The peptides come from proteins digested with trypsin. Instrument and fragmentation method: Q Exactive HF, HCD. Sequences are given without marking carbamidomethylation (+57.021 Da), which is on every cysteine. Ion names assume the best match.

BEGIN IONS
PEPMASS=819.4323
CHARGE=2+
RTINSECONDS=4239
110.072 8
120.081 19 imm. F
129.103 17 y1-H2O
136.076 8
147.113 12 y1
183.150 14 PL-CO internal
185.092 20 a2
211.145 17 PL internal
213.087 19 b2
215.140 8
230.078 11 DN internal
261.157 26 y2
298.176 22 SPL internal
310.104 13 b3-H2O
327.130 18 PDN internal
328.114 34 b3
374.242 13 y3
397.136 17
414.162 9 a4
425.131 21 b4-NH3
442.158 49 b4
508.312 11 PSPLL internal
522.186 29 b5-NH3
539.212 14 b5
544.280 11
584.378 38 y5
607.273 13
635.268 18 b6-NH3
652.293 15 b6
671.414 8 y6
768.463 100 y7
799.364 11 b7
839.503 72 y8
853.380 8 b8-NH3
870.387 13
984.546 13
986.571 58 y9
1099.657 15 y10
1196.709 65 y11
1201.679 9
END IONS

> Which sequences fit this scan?
DPDNPLFAPSPLLNK - 99%